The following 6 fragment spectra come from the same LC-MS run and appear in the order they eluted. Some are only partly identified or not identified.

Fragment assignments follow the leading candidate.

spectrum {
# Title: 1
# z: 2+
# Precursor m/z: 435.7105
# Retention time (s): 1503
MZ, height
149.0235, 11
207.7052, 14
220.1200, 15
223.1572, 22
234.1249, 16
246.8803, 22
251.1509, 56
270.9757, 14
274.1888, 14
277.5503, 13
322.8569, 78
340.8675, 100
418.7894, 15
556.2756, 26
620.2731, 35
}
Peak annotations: y_5 620.2731 | b_2 +LH 251.1509 | y_5-CH4SO 556.2756 | a_2 223.1572
Rank 1: LHPDM[Oxidation]NK
Confidence: 60%
Also possible: none of these 40%
Measured neutral mass: 869.406 Da

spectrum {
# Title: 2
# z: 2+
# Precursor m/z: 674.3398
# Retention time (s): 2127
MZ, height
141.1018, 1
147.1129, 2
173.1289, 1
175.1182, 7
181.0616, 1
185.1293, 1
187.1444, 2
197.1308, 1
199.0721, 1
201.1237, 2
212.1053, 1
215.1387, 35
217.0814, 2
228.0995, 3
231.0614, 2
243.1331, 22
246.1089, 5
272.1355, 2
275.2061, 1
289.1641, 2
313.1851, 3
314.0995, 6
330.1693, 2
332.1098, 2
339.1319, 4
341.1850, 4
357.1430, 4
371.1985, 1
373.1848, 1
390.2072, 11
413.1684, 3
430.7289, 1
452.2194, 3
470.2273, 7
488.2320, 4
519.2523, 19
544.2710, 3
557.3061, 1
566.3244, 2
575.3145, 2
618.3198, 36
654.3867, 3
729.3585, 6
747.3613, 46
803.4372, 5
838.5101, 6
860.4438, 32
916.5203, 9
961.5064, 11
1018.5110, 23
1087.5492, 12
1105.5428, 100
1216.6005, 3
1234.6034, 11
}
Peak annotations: y_1 +R 175.1182 | y_2 +N 289.1641 | y_3 +T 390.2072 | y_4 +E 519.2523 | y_5 +V 618.3198 | y_6 +E 747.3613 | y_7 +L 860.4438 | y_7++ 430.7289 | y_8 +T 961.5064 | y_9 +G 1018.5110 | y_10 +S 1105.5428 | y_11 +E 1234.6034 | b_2 +LE 243.1331 | b_3 +S 330.1693 | b_5 +GT 488.2320 | y_2-NH3 272.1355 | y_3-NH3 373.1848 | y_6-H2O 729.3585 | y_10-H2O 1087.5492 | y_10-H2O++ 544.2710 | b_5-H2O 470.2273 | a_2 215.1387 | int. ES-H2O 199.0721 | int. ES 217.0814 | int. SGT-H2O 228.0995 | int. SGT 246.1089
Rank 1: LESGTLEVETNR
Confidence: 99%
Also possible: -
Chemical formula: C55H94N16O23
Error: -2.0 ppm
Measured neutral mass: 1346.665 Da
Residues whose order the peaks leave open: none

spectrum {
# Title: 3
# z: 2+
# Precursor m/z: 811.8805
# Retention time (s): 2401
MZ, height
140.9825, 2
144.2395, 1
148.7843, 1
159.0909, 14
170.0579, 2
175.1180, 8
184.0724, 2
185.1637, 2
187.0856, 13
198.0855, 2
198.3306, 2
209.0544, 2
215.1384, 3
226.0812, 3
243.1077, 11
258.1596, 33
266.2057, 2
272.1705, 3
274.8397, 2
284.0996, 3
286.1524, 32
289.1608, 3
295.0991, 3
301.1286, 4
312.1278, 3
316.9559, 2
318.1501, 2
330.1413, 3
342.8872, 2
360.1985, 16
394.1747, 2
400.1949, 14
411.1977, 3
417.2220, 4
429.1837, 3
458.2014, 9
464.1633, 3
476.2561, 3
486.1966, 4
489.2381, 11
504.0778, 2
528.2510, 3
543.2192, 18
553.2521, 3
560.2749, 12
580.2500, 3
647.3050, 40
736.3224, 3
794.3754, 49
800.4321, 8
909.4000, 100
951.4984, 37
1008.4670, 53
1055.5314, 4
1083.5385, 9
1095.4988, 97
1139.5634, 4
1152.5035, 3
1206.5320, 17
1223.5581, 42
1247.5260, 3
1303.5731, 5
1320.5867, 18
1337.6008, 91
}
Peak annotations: y_1 +R 175.1180 | y_2 +N 289.1608 | y_3 +A 360.1985 | y_4 +E 489.2381 | y_5 +A 560.2749 | y_6 +S 647.3050 | y_7 +F 794.3754 | y_8 +D 909.4000 | y_9 +V 1008.4670 | y_10 +S 1095.4988 | y_11 +Q 1223.5581 | y_12 +N 1337.6008 | b_2 +VW 286.1524 | b_3 +N 400.1949 | b_4 +Q 528.2510 | y_11-NH3 1206.5320 | a_2 258.1596 | int. NQ 243.1077 | int. WN 301.1286 | int. NQS-H2O 312.1278 | int. NQS 330.1413 | int. WNQ 429.1837 | W immonium 159.0909
Rank 1: VWNQSVDFSAEANR
Confidence: 99%
Also possible: -
Chemical formula: C70H103N21O24
Error: -1.3 ppm
Measured neutral mass: 1621.746 Da
Residues whose order the peaks leave open: V1-W2

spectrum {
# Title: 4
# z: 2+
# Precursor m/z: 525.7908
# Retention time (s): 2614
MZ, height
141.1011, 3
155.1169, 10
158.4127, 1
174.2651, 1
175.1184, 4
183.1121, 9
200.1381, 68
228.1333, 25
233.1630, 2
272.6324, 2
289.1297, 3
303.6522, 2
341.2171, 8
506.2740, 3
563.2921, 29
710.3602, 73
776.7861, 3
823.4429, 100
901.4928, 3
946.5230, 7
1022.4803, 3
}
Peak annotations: y_1 +R 175.1184 | y_4 +SLM 506.2740 | y_5 +G 563.2921 | y_6 +F 710.3602 | y_7 +I 823.4429 | b_2 +NI 228.1333 | b_3 +I 341.2171 | y_2-NH3 289.1297 | a_2 200.1381
Rank 1: NIIFGSLMR
Confidence: 99%
Also possible: -
Chemical formula: C47H79N13O12S
Error: -2.0 ppm
Measured neutral mass: 1049.567 Da
Residues whose order the peaks leave open: N1-I2, S6-M8

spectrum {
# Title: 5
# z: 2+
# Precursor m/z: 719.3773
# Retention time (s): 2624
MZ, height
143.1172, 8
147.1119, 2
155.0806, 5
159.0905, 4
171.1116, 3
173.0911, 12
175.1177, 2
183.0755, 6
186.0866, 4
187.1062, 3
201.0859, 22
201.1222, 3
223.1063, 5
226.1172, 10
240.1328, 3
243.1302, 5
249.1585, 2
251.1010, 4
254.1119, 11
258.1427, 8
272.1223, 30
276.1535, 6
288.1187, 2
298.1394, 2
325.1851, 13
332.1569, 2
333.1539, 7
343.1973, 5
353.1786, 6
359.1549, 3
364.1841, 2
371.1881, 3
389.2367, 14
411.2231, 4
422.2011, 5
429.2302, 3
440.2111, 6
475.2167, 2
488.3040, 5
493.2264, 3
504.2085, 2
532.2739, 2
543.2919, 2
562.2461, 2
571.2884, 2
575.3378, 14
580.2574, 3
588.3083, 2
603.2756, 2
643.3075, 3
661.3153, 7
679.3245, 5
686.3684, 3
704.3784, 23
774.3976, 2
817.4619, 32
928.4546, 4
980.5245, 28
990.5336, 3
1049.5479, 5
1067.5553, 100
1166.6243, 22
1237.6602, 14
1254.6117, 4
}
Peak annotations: y_1 +K 147.1119 | y_2 +E 276.1535 | y_3 +I 389.2367 | y_4 +V 488.3040 | y_5 +S 575.3378 | y_6 +E 704.3784 | y_7 +L 817.4619 | y_8 +Y 980.5245 | y_9 +S 1067.5553 | y_10 +V 1166.6243 | y_11 +A 1237.6602 | b_2 +EA 201.0859 | b_3 +A 272.1223 | b_4 +V 371.1881 | y_2-H2O 258.1427 | y_6-H2O 686.3684 | y_9-H2O 1049.5479 | b_2-H2O 183.0755 | b_3-H2O 254.1119 | b_4-H2O 353.1786 | b_5-H2O 440.2111 | b_6-H2O 603.2756 | a_2 173.0911 | a_4 343.1973 | int. AV-CO 143.1172 | int. AV 171.1116 | int. VS 187.1062 | int. SY-CO 223.1063 | int. LE 243.1302 | int. SY 251.1010 | int. SYL 364.1841 | int. LESV 429.2302 | int. SYLE 493.2264
Rank 1: EAAVSYLESVIEK
Confidence: 99%
Also possible: -
Chemical formula: C64H104N14O23
Error: +0.1 ppm
Measured neutral mass: 1436.740 Da
Residues whose order the peaks leave open: E1-A2

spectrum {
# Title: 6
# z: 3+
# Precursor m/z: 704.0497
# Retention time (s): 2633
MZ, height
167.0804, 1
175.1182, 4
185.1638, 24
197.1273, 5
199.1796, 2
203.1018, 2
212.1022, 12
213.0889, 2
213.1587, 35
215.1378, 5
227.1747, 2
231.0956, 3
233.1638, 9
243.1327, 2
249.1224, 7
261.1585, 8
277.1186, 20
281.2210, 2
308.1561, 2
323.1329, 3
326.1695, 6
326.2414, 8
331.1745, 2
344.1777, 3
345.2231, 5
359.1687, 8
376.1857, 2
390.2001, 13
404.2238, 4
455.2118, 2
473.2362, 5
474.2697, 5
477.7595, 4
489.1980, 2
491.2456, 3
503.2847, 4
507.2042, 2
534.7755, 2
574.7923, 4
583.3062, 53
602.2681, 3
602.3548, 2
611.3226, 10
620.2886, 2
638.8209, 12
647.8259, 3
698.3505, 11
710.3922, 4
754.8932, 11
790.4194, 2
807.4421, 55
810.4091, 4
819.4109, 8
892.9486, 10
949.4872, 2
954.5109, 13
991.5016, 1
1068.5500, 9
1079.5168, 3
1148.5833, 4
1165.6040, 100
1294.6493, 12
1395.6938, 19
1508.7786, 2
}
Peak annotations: y_1 +R 175.1182 | y_3 +AV 345.2231 | y_4 +E 474.2697 | y_5 +H 611.3226 | y_6 +V 710.3922 | y_7 +P 807.4421 | y_7++ 404.2238 | y_8 +F 954.5109 | y_8++ 477.7595 | y_9 +N 1068.5500 | y_9++ 534.7755 | y_10 +P 1165.6040 | y_10++ 583.3062 | y_11 +E 1294.6493 | y_11++ 647.8259 | y_12 +T 1395.6938 | y_12++ 698.3505 | y_13 +I 1508.7786 | y_13++ 754.8932 | y_14++ +E 819.4109 | y_15++ +F 892.9486 | y_16++ +I 949.4872 | b_2 +VL 213.1587 | b_3 +I 326.2414 | b_5 +FE 602.3548 | y_7-NH3 790.4194 | y_10-NH3 1148.5833 | y_10-NH3++ 574.7923 | y_11-H2O++ 638.8209 | y_14-H2O++ 810.4091 | a_2 185.1638 | int. PV 197.1273 | int. LI-CO 199.1796 | int. TE-CO 203.1018 | int. PN 212.1022 | int. IT 215.1378 | int. LI 227.1747 | int. TE 231.0956 | int. IF-CO 233.1638 | int. EI 243.1327 | int. FE-CO 249.1224 | int. IF 261.1585 | int. FE 277.1186 | int. EIT-H2O 326.1695 | int. EIT 344.1777 | int. PNF 359.1687 | int. IFE 390.2001 | int. FEIT 491.2456 | int. LIFE 503.2847
Rank 1: VLIFEITEPNFPVHEAVR
Confidence: 99%
Also possible: -
Chemical formula: C99H152N24O27
Error: +0.7 ppm
Measured neutral mass: 2109.127 Da
Residues whose order the peaks leave open: V1-L2, A16-V17

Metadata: Taxonomy: Arabidopsis thaliana. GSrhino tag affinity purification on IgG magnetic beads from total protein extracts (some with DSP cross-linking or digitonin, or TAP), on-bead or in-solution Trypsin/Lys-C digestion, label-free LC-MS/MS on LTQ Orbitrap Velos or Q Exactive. The peptides come from proteins digested with trypsin.